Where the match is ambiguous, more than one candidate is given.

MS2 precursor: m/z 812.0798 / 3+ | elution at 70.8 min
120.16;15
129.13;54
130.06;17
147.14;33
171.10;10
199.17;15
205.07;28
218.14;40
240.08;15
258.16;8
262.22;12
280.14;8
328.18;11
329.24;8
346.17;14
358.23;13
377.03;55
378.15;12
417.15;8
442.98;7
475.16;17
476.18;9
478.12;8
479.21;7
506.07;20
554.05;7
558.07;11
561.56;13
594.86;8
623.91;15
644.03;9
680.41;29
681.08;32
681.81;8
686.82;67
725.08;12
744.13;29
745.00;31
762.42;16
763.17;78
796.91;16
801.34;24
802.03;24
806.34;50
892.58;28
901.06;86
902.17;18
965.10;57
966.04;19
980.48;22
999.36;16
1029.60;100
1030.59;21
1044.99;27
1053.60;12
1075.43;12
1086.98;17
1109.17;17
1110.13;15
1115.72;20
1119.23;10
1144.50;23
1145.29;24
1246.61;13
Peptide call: FGGN(deam)EKQALELPRELFEEQAK, very strong
Monoisotopic mass: 2433.2176 Da
Matched intensity: 70%
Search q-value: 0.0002
Observed mass: 2433.218 Da
Order not fixed by the main ion series: P12-E17
Marked peaks: y1-H2O = 129.13 | y1 = 147.14 | b2 = 205.07 | y2 = 218.14 | b3 = 262.22 | y3-H2O = 328.18 | y3 = 346.17 | b4 = 377.03 | b4 13C = 378.15 | b8^2+ = 417.15 | y4 = 475.16 | a5 = 478.12 | b5 = 506.07 | b11^2+ = 594.86 | y10^2+ = 623.91 | y11^2+ = 680.41 | y17^3+ = 686.82 | y18^3+ = 725.08 | y12^2+ = 745.00 | b7 = 762.42 | y20^3+ = 763.17 | y13^2+ = 801.34 | prec-H2O^3+ = 806.34 | y15^2+ = 901.06 | y16^2+ = 965.10 | b17^2+ = 980.48 | y17^2+ = 1029.60 | b18^2+ = 1044.99 | b10 = 1075.43 | y18^2+ = 1086.98 | b19^2+ = 1109.17 | y19^2+ = 1115.72 | b20^2+ or y20^2+ = 1144.50 | y10 = 1246.61

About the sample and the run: Proteolysis was carried out with trypsin. Setup: Orbitrap Fusion, HCD. Fragment m/z values are accurate only to about 0.5.